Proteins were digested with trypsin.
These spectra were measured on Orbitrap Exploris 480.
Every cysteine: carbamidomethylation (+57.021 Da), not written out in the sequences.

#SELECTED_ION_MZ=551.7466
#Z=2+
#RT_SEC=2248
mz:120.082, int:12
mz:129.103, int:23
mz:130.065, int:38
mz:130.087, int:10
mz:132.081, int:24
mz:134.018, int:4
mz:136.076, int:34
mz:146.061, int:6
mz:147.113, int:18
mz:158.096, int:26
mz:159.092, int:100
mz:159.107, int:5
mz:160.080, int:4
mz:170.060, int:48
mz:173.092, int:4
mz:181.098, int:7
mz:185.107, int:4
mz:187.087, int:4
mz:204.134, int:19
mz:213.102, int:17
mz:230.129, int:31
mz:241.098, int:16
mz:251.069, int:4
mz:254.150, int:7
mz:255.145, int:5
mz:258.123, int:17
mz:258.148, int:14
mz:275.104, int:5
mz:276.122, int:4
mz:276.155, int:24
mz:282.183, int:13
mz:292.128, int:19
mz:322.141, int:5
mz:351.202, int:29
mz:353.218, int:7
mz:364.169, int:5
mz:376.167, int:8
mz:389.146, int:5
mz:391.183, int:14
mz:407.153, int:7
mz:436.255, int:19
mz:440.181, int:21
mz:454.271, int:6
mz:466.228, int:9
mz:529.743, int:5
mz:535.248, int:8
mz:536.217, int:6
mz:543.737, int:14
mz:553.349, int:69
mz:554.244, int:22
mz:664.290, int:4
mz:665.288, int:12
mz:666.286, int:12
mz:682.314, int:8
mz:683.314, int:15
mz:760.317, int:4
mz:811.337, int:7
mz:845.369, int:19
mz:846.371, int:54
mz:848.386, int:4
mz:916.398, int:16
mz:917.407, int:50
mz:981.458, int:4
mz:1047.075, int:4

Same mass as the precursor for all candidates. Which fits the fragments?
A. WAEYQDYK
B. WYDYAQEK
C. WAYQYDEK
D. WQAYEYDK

(C)
Looking at matched b and y ions, we get 4 for A, 3 for B, 8 for C and 3 for D.

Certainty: high, 99%
Explained peaks:
- 147.113: y1
- 276.155: y2
- 391.183: y3
- 554.244: y4
- 682.314: y5
- 845.369: y6
- 916.398: y7
- 258.123: b2
- 129.103: y1-H2O
- 130.087: y1-NH3
- 258.148: y2-H2O
- 664.290: y5-H2O
- 665.288: y5-NH3
- 230.129: a2
- 407.153: internal QYD
- 136.076: imm. Y
- 159.092: imm. W